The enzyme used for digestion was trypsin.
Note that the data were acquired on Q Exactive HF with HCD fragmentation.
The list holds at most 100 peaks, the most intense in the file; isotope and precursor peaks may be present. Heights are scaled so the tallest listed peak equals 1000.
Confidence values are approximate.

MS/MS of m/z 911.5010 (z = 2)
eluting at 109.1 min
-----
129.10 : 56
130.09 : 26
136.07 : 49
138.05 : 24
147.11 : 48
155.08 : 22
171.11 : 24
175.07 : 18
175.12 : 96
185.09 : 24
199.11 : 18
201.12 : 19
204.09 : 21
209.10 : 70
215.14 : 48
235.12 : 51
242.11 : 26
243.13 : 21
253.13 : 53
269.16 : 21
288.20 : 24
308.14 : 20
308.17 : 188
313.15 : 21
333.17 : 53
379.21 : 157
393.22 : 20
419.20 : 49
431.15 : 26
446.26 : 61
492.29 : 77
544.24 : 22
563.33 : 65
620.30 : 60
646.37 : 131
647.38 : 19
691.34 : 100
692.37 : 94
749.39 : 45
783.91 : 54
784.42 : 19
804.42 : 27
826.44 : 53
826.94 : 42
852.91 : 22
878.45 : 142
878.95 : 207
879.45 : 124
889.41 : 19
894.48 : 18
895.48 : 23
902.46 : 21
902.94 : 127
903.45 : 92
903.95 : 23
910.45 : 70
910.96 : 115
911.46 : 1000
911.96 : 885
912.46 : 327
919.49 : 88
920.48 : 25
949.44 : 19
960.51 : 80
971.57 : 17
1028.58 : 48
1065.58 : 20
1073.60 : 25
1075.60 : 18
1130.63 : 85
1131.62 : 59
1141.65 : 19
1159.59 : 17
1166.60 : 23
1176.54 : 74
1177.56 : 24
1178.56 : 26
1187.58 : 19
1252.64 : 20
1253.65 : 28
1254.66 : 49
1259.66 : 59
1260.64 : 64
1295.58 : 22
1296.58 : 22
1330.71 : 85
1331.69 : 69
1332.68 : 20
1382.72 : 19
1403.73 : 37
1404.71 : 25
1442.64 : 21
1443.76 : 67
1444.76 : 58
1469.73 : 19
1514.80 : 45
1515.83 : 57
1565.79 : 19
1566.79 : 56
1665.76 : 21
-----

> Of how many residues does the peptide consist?
Number of residues: 18.

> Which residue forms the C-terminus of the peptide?
Lysine, symbol K.

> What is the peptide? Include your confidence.
#1 VAHALAEGLGVIAC(pam)IGEK [90%]

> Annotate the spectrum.
147.11 y1 | 333.17 y3 | 446.26 y4 | 620.30 y5 | 691.34 y6 | 804.42 y7 | 960.51 y9 | 1073.60 y10 | 1130.63 y11 | 1259.66 y12 | 1330.71 y13 | 1443.76 y14 | 1514.80 y15 | 826.44 y16^2+ | 171.11 b2 | 308.17 b3 | 379.21 b4 | 492.29 b5 | 563.33 b6 | 692.37 b7 | 749.39 b8 | 919.49 b10 | 129.10 y1-18 | 130.09 y1-17 | 393.22 int AHAL | 826.94 y16^2+ iso1 | 1444.76 y14 iso1

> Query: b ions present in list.
b2, b3, b4, b5, b6, b7, b8 and b10.

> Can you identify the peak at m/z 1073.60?
m/z 1073.60 is assigned as y10, that is, the last 10 residues (LGVIACIGEK), charge 1+.

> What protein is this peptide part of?
Triosephosphate isomerase (TPI1, P60174), residues 114 to 131.

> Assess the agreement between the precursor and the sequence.
The mass error is +3.1 ppm, as the calculated m/z is 911.4982.